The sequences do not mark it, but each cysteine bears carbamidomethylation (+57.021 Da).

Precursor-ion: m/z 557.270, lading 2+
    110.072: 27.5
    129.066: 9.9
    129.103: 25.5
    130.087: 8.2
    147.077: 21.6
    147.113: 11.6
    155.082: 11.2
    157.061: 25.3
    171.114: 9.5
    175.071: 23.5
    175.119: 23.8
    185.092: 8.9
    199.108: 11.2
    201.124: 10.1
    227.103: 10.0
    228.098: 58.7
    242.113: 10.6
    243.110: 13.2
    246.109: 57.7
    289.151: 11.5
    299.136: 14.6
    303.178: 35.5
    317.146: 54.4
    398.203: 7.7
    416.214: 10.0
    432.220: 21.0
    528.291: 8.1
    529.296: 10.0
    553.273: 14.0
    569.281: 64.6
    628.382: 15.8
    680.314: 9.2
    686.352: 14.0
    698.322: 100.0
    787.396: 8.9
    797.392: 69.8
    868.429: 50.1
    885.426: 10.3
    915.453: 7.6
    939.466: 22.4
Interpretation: SSAAVEHEQR, probability 99%
Modifications: none
Elemental formula: C44H72N16O18
Monoisotopic mass: 1112.5210 Da
Share of listed intensity explained: 77%
Bonds covered: 8 of 9
Protein's organism: Homo sapiens
Observed mass: 1112.525 Da
Order not fixed by the main ion series: none
Peaks accounted for: y5+ = 698.322, y6+ = 797.392, y4+ = 569.281, b3-H2O+ = 228.098, b3+ = 246.109, b4+ = 317.146, y7+ = 868.429, y2+ = 303.178, immonium H = 110.072, b2-H2O+ = 157.061, y1+ = 175.119, b2+ = 175.071, y8+ = 939.466, a2+ = 147.077, y3+ = 432.220, b4-H2O+ = 299.136, a4+ = 289.151, b5+ = 416.214, int. AV = 171.114, y5-H2O+ = 680.314, b5-H2O+ = 398.203

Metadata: The sample originates from Homo sapiens. Sample conditions: strain: HEK293T; material: cells; method: Q Exactive, data-dependent MS/MS. Method used for fragmentation: HCD.